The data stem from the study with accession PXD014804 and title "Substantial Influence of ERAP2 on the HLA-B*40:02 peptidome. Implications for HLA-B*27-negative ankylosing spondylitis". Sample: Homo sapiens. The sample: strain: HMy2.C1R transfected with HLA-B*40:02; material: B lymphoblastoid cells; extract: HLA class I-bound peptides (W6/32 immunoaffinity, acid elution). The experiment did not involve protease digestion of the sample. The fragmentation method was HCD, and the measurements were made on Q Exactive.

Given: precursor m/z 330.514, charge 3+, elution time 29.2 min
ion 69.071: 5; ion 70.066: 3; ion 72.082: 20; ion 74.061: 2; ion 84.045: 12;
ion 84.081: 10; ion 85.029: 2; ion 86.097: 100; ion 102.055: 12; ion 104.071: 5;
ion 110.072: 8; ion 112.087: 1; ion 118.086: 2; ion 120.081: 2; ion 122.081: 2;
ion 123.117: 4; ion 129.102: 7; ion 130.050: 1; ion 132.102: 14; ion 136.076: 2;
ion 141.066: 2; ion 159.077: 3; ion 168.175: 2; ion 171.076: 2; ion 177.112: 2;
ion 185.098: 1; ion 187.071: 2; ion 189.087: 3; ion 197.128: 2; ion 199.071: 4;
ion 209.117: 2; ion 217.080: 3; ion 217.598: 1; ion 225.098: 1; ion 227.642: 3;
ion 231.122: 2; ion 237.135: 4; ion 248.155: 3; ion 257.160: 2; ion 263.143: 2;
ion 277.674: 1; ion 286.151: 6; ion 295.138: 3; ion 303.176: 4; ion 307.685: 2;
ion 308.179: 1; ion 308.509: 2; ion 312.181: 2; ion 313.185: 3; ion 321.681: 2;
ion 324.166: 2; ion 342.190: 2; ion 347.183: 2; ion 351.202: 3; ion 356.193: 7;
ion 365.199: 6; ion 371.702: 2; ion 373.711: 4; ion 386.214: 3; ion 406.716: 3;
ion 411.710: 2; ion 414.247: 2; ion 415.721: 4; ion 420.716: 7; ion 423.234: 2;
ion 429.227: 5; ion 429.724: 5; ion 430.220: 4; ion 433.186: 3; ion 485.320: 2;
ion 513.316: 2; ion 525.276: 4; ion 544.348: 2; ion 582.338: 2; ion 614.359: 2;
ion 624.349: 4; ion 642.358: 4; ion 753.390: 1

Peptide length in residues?
A total of 8 residues.

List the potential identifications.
{"REKVESEL": "almost certain, 99%"}

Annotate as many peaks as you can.
mz,ion
132.102,y1
286.151,b2
414.247,b3
513.316,b4
257.160,b4^2
642.358,b5
321.681,b5^2
365.199,b6^2
429.724,b7^2
248.155,b4-H2O^2
624.349,b5-H2O
356.193,b6-H2O^2
420.716,b7-H2O^2
485.320,a4
614.359,a5
189.087,internal-ES-CO
199.071,internal-ES-H2O
217.080,internal-ES
72.082,imm. V
84.045,imm. E-H2O
84.081,imm. K-NH3
86.097,imm. L/I
102.055,imm. E
112.087,imm. R-NH3